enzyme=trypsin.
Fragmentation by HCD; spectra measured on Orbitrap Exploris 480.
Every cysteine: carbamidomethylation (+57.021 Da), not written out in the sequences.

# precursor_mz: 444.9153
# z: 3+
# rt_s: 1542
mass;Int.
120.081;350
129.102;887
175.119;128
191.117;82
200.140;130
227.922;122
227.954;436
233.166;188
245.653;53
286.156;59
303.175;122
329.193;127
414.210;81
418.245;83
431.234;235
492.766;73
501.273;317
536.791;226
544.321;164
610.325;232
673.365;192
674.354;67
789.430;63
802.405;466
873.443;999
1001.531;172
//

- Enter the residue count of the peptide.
  11 residues.

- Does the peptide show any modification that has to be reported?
  Modifications to report: none.

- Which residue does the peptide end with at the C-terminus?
  Arginine, written R.

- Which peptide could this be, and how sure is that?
  IFAKAEELQQR
P(correct): 99%
Lower-ranked matches: none

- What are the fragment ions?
  120.081 Imm-F
175.119 y1+
200.140 int(AK)
233.166 a2+
303.175 y2+
414.210 y3-NH3+
418.245 int(FAKA)
431.234 y3+
501.273 y8++
536.791 y9++
544.321 y4+
610.325 y10++
673.365 y5+
802.405 y6+
873.443 y7+
1001.531 y8+

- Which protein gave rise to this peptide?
  Apolipoprotein A-IV (Apoa4, G5BQH3, Heterocephalus glaber), residues 256 to 266.

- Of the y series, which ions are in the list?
  y1, y2, y3, y4, y5, y6, y7, y8, y9 and y10.

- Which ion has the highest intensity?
  That's y7+ at m/z 873.443, in other words the last 7 residues (AEELQQR), charge 1+.

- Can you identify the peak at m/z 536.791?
  m/z 536.791 corresponds to y9++, i.e. the last 9 residues (AKAEELQQR), charge 2+.